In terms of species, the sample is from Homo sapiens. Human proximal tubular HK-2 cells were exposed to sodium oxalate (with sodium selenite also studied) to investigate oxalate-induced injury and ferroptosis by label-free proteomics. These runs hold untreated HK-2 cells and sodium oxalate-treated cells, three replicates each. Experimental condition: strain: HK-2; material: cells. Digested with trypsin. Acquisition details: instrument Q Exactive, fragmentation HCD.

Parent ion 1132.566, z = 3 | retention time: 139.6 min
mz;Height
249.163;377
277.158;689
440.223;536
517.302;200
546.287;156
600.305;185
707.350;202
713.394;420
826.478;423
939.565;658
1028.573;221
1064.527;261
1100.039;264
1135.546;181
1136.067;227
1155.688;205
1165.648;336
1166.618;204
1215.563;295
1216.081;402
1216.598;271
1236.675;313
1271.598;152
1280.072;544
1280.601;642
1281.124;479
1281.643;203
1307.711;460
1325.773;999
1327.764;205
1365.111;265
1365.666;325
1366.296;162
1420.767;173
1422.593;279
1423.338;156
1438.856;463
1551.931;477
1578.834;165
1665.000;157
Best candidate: LYYLNGIEC[+57.0215]AASAMEMSAIAAHNAALLAYHR
Estimated probability: 0.90
Formula: C149H231N41O44S3
Theoretical neutral mass: 3394.6261 Da
Intensity explained: 36%
Cleavages seen: 13 of 30
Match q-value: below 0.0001
Measured neutral mass: 3394.676 Da
Order not fixed by the main ion series: L1-Y2, L4-E8, S12-M16, S17-A18, N23-L27, A28-R31
Labelled peaks: 249.163 (a2); 277.158 (b2); 440.223 (b3); 546.287 (y4); 707.350 (b6-NH3); 1028.573 (y9); 1064.527 (y20²⁺); 1100.039 (y21²⁺); 1135.546 (y22²⁺); 1165.648 (y10); 1215.563 (y23²⁺); 1236.675 (y11); 1271.598 (y24-NH3²⁺); 1307.711 (y12); 1420.767 (y13); 1578.834 (y15)